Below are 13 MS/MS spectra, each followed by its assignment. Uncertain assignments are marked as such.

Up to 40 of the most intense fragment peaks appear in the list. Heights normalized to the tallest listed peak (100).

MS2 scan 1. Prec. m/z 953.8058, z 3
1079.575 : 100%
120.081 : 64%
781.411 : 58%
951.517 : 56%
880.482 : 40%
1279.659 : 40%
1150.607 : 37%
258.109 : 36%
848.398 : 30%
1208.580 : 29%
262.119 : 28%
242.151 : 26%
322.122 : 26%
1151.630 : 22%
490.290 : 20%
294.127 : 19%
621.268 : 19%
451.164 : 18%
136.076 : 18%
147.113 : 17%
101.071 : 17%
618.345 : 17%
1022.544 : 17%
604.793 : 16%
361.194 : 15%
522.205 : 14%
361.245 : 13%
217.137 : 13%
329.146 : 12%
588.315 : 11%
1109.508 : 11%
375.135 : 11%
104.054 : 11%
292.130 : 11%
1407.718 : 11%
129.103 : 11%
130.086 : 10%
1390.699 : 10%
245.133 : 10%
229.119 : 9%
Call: FC[+71.0371]EAVNLFNVMLQEAGAAVYQETLK [90%]
From protein: Probable flavodoxin 1 (ykuN, O34737) | Residues: 98-122 | Neutral mass: 2858.396 Da
Marked peaks: 101.071 immonium Q, 104.054 immonium M, 120.081 immonium F, 129.103 y(1)-H2O, 130.086 y(1)-NH3, 136.076 immonium Y, 147.113 y(1), 217.137 int. ML-CO, 242.151 int. LQ, 245.133 int. ML, 258.109 int. QE, 262.119 int. FN, 292.130 int. YQ, 294.127 a(2), 322.122 b(2), 329.146 int. QEA, 361.245 y(3), 375.135 int. C[+71.0371]EA, 451.164 b(3), 490.290 y(4), 522.205 b(4), 618.345 y(5), 621.268 b(5), 781.411 y(6), 848.398 b(7), 880.482 y(7), 951.517 y(8), 1022.544 y(9), 1079.575 y(10), 1109.508 b(9), 1150.607 y(11), 1208.580 b(10), 1279.659 y(12), 1390.699 y(13)-NH3, 1407.718 y(13)

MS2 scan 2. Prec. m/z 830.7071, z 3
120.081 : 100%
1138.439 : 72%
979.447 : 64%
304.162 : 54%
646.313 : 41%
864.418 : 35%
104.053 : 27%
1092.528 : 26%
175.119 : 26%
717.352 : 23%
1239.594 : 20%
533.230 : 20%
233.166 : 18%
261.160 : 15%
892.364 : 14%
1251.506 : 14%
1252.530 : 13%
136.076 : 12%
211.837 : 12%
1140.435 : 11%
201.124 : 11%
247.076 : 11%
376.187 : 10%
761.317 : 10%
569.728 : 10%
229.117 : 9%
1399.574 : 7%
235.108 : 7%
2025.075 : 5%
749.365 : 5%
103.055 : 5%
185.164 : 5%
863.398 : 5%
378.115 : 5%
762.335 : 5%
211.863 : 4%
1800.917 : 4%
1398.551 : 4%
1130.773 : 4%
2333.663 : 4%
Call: MRSEQEMMDIFLDFALNDER [99%]
Molecular formula: C105H164N28O36S3 | Calculated monoisotopic mass: 2489.1025 Da | Error: -1.2 ppm | From protein: Aminoglycoside 6-adenylyltransferase (aadK, P17585) | Residues: 1-20 | Neutral mass: 2489.099 Da | Residues whose order the peaks leave open: M1-E6, M8-D9, N17-D18
Marked peaks: 104.053 immonium M, 120.081 immonium F, 175.119 y(1), 201.124 int. DI-CO, 229.117 int. DI, 233.166 int. IF-CO, 247.076 int. MD, 261.160 int. IF, 304.162 y(2), 376.187 int. DIF, 378.115 int. MMD, 533.230 y(4), 569.728 b(9) 2+, 646.313 y(5), 717.352 y(6), 761.317 b(6), 864.418 y(7), 892.364 b(7), 979.447 y(8), 1092.528 y(9), 1138.439 b(9), 1239.594 y(10), 1251.506 b(10)

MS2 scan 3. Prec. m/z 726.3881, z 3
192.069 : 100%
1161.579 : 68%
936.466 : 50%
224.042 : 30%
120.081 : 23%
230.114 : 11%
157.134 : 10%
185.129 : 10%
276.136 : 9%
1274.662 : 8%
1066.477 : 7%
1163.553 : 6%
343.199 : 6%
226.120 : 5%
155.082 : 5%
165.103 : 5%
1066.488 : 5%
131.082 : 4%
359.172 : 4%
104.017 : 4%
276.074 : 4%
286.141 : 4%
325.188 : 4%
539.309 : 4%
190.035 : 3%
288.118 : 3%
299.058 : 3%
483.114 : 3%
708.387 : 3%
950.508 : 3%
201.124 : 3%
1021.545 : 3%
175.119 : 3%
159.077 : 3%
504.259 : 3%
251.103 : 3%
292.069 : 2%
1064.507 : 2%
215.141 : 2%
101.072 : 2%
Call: ALFQTLTQLPGAPGNEHQVR [90%]
Molecular formula: C96H153N29O29 | Calculated monoisotopic mass: 2176.1389 Da | Error: +1.6 ppm | From protein: Putative aminopeptidase YtoP (ytoP, O34924) | Residues: 7-26 | Neutral mass: 2176.142 Da | Residues whose order the peaks leave open: A1-L2, F3-Q8, P10-G11, P13-E16, H17-V19
Marked peaks: 101.072 immonium Q, 120.081 immonium F, 155.082 int. PG, 157.134 a(2), 175.119 y(1), 185.129 b(2), 215.141 int. TL, 226.120 int. PGA, 230.114 int. QT, 276.136 int. FQ, 325.188 int. QTL-H2O, 343.199 int. QTL, 504.259 y(9) 2+, 539.309 y(4), 936.466 y(8), 1161.579 y(11), 1274.662 y(12)

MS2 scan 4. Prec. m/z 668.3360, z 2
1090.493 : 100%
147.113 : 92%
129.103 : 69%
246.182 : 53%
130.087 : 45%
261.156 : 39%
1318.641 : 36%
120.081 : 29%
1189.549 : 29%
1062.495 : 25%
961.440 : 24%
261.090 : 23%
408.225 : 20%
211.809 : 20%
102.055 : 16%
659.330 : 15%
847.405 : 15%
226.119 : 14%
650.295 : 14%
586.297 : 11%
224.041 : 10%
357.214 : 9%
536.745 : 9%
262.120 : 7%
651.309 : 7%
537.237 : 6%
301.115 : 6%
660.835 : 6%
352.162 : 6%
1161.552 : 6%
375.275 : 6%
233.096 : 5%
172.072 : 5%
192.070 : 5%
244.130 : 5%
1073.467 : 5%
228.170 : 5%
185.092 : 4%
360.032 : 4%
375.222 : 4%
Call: QTRAEGFGNEVK [90%]
Molecular formula: C56H90N18O20 | Calculated monoisotopic mass: 1334.6579 Da | Error: -0.3 ppm | From protein: Glutamyl-tRNA(Gln) amidotransferase subunit A (gatA, O06491) | Residues: 345-356 | Neutral mass: 1334.657 Da | Residues whose order the peaks leave open: Q1-E5, G6-G8
Marked peaks: 102.055 immonium E, 120.081 immonium F, 129.103 y(1)-H2O, 130.087 y(1)-NH3, 147.113 y(1), 172.072 int. GN, 228.170 y(2)-H2O, 246.182 y(2), 262.120 int. GFG, 301.115 int. GNE, 357.214 y(3)-H2O, 375.222 y(3), 536.745 b(10)-H2O 2+, 537.237 b(10)-NH3 2+, 586.297 b(5), 659.330 p-H2O 2+, 847.405 b(8), 961.440 b(9), 1062.495 a(10), 1073.467 b(10)-NH3, 1090.493 b(10), 1189.549 b(11)

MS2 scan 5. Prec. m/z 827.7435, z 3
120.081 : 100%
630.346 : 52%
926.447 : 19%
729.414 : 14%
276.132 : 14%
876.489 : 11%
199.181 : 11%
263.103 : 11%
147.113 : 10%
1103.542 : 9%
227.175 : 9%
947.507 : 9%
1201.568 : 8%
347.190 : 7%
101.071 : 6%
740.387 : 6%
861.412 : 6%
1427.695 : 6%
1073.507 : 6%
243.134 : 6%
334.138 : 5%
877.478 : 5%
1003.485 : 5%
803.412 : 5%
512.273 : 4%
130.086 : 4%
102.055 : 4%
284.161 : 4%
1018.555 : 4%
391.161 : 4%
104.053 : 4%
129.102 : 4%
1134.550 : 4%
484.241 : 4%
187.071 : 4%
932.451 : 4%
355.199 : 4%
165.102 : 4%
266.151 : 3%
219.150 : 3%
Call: APELTLDGEFQFDAAFVPSVAEK [99%]
Molecular formula: C114H169N25O37 | Calculated monoisotopic mass: 2480.2111 Da | Error: -1.0 ppm | From protein: Phosphate acetyltransferase (pta, P39646) | Residues: 228-250 | Neutral mass: 2480.209 Da | Residues whose order the peaks leave open: A1-T5, L6-D7, G8-E9, F12-D13, P18-V20, A21-E22
Marked peaks: 101.071 immonium Q, 102.055 immonium E, 120.081 immonium F, 129.102 y(1)-H2O, 130.086 y(1)-NH3, 147.113 y(1), 187.071 int. GE, 243.134 int. EL, 263.103 int. FD, 266.151 int. VPS-H2O, 276.132 int. FQ, 284.161 int. VPS, 334.138 int. GEF, 347.190 y(3), 355.199 int. PSVA, 391.161 int. QFD, 484.241 int. PSVAE, 512.273 b(5), 630.346 y(6), 729.414 y(7), 740.387 b(7), 876.489 y(8), 926.447 b(9), 947.507 y(9), 1018.555 y(10), 1073.507 b(10), 1201.568 b(11)

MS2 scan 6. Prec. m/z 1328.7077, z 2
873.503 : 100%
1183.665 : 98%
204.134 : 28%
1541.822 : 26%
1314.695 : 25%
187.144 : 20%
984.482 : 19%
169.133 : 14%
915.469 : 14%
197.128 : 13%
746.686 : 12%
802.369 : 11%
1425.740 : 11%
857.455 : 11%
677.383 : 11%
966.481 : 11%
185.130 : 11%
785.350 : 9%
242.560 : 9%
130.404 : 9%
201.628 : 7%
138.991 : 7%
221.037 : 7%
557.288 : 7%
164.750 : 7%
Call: ALNGMDSLLSIVQMPGGVPVATTSIGK [90%]
Molecular formula: C115H198N30O37S2 | Calculated monoisotopic mass: 2655.3976 Da | Error: +1.2 ppm | From protein: N5-carboxyaminoimidazole ribonucleotide mutase (purE, P12044) | Residues: 92-118 | Neutral mass: 2655.401 Da | Residues whose order the peaks leave open: A1-L2, N3-L8, S10-I11, V12-Q13, P15-V18, P19-V20, A21-I25, G26-K27
Marked peaks: 169.133 int. VP-CO, 185.130 b(2), 197.128 int. VP, 204.134 y(2), 557.288 int. PVATTS, 677.383 y(7), 785.350 b(8)-NH3, 802.369 b(8), 873.503 y(9), 915.469 b(9), 984.482 b(10)-H2O, 1183.665 y(13), 1314.695 y(14), 1425.740 y(15)-NH3, 1541.822 y(16)

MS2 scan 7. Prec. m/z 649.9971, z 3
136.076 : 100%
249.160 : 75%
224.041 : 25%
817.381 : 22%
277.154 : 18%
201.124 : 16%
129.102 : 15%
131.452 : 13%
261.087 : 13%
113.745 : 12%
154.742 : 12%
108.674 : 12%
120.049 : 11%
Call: YLASLLDAGNLNNQANEK [60%]
Neutral mass: 1946.969 Da
Marked peaks: 129.102 y(1)-H2O, 136.076 immonium Y, 201.124 int. SL, 249.160 a(2), 277.154 b(2), 817.381 y(7)

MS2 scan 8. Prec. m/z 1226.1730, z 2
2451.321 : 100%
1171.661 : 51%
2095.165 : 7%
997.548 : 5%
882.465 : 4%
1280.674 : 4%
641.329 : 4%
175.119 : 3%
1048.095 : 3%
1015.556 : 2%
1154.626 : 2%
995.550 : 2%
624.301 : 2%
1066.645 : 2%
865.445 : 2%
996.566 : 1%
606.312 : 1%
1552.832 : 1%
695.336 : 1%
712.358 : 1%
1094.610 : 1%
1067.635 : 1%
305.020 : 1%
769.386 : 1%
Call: ALGDANVAGIIVADPLIIETC[+71.0371]RR [90%]
From protein: tRNA hydroxylation protein P1 (trhP1, O32034) | Residues: 102-124 | Neutral mass: 2450.331 Da
Marked peaks: 175.119 y(1), 606.312 y(4), 624.301 b(7)-NH3, 641.329 b(7), 695.336 b(8)-NH3, 712.358 b(8), 769.386 b(9), 865.445 b(10)-NH3, 882.465 b(10), 995.550 b(11), 1048.095 y(19) 2+, 1094.610 b(12), 1154.626 y(9)-NH3, 1171.661 y(9), 1280.674 b(14), 1552.832 y(13)-NH3, 2095.165 y(19), 2451.321 p

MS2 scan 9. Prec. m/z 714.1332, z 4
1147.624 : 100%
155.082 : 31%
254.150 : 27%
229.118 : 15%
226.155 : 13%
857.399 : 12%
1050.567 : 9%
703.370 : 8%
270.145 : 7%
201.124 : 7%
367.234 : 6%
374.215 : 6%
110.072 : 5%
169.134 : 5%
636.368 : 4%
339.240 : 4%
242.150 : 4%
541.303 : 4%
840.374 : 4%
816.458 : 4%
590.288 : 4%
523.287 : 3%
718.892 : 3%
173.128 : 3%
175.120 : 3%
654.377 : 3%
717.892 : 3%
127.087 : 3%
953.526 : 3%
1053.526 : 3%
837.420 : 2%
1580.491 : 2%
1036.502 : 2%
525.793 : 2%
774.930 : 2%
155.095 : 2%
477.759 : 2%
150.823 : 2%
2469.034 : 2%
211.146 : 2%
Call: VEIQTDNGPVPGVISSIPPHLLTDAQR [90%]
Molecular formula: C125H205N35O41 | Calculated monoisotopic mass: 2852.5032 Da | Error: +0.2 ppm | From protein: Putative aminopeptidase YtoP (ytoP, O34924) | Residues: 101-127 | Neutral mass: 2852.504 Da | Residues whose order the peaks leave open: V1-E2, I3-G8, P9-V10, P11-I14, S15-I17, T23-D24, A25-Q26
Marked peaks: 110.072 immonium H, 127.087 int. GP-CO, 155.082 int. GP, 175.120 y(1), 201.124 a(2), 211.146 int. IP, 229.118 b(2), 242.150 int. IQ, 254.150 int. GPV, 367.234 int. PGVI, 374.215 y(3), 525.793 y(9) 2+, 590.288 y(5), 703.370 y(6), 717.892 y(13) 2+, 816.458 y(7), 840.374 b(8)-NH3, 857.399 b(8), 953.526 y(8), 1036.502 b(10)-NH3, 1050.567 y(9), 1053.526 b(10), 1147.624 y(10)

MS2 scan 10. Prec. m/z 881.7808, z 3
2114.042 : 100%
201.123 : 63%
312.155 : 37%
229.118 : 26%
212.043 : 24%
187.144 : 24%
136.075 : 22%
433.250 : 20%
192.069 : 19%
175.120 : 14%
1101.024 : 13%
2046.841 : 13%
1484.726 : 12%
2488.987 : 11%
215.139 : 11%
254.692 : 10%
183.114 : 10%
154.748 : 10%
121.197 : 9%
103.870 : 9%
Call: EVTLSPSATTTALNHLEQEGFIER [60%]
Neutral mass: 2642.321 Da
Marked peaks: 175.120 y(1), 187.144 int. TL-CO, 201.123 a(2), 215.139 int. TL, 229.118 b(2), 312.155 b(3)-H2O, 1101.024 y(20) 2+, 1484.726 y(12), 2114.042 y(19)

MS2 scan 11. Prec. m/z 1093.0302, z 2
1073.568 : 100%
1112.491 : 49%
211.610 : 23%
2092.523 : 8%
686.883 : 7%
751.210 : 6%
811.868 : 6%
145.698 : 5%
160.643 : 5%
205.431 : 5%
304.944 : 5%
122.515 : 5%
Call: IGSDM[Oxidation]IILDVPEEMPPRQE [60%]
Neutral mass: 2184.046 Da
Marked peaks: 1073.568 b(10), 1112.491 y(9)

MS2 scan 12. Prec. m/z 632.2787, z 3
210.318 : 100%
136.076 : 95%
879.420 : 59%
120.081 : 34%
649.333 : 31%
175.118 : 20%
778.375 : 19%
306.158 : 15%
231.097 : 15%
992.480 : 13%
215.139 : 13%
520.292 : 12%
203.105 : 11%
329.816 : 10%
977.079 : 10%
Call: DM[Oxidation]QDSFYITEETLMR [90%]
Molecular formula: C80H123N19O30S2 | Calculated monoisotopic mass: 1893.8125 Da | Error: +1.0 ppm | From protein: Phenylalanine--tRNA ligase alpha subunit (pheS, P17921) | Residues: 154-168 | Neutral mass: 1893.814 Da | Residues whose order the peaks leave open: D1-I8, T12-L13
Marked peaks: 120.081 immonium F, 136.076 immonium Y, 175.118 y(1), 215.139 int. IT, 231.097 int. TE, 306.158 y(2), 520.292 y(4), 649.333 y(5), 778.375 y(6), 879.420 y(7)

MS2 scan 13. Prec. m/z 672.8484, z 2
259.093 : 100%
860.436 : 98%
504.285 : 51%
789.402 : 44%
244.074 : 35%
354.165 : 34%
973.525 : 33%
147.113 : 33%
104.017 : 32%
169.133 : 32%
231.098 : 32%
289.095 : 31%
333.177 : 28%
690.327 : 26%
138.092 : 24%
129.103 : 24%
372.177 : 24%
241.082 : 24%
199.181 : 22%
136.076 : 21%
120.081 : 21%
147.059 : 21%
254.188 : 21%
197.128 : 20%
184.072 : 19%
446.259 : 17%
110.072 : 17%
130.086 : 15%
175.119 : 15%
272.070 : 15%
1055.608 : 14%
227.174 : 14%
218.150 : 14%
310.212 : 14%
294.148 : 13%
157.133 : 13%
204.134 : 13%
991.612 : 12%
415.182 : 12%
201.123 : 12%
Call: EELLAVDEIGEK [99%]
Molecular formula: C58H97N13O23 | Calculated monoisotopic mass: 1343.6820 Da | Error: +0.2 ppm | From protein: DNA ligase (ligA, O31498) | Residues: 539-550 | Neutral mass: 1343.682 Da | Residues whose order the peaks leave open: D7-E8, G10-E11
Marked peaks: 129.103 y(1)-H2O, 130.086 y(1)-NH3, 147.113 y(1), 199.181 int. LL-CO, 227.174 int. LL, 231.098 a(2), 241.082 b(2)-H2O, 259.093 b(2), 333.177 y(3), 354.165 b(3)-H2O, 372.177 b(3), 415.182 int. AVDE, 446.259 y(4), 690.327 y(6), 789.402 y(7), 860.436 y(8), 973.525 y(9)

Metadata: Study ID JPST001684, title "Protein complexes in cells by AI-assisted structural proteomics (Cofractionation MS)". The sample comes from Bacillus subtilis subsp. subtilis str. 168. Proteins were subjected to digestion with trypsin. Spectra were acquired on Q Exactive.